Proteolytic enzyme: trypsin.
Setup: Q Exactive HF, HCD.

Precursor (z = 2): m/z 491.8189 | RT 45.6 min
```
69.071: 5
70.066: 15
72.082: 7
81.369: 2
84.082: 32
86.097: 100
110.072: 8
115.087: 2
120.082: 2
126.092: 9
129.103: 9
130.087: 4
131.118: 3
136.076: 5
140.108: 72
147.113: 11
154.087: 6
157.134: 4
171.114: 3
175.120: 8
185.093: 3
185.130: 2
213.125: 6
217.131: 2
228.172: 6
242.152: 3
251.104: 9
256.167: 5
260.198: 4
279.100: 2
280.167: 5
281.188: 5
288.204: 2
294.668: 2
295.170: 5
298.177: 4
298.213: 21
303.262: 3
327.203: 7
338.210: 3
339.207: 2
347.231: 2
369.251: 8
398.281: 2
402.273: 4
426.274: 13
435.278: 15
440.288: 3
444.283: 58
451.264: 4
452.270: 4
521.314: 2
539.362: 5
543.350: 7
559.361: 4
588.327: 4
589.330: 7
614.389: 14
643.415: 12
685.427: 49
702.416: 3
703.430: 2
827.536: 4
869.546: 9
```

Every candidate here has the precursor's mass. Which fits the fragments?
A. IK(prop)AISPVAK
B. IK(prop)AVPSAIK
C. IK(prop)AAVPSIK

Option: C; peptide: IK(prop)AAVPSIK.

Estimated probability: 90%
Ions assigned: {"immonium P": 70.066, "immonium V": 72.082, "immonium K-17": 84.082, "immonium L/I": 86.097, "y1-18": 129.103, "y1-17": 130.087, "y1": 147.113, "internal-AV": 171.114, "internal-PS": 185.093, "internal-K(prop)A-28": 228.172, "internal-AAV": 242.152, "internal-K(prop)A": 256.167, "y2": 260.198, "internal-PSI-18": 280.167, "b2-17": 281.188, "internal-PSI": 298.177, "b2": 298.213, "internal-K(prop)AA": 327.203, "y3": 347.231, "b3": 369.251, "y4-18": 426.274, "y8^2+": 435.278, "b4": 440.288, "y4": 444.283, "b5": 539.362, "y5": 543.350, "y6": 614.389, "y7": 685.427, "y8": 869.546}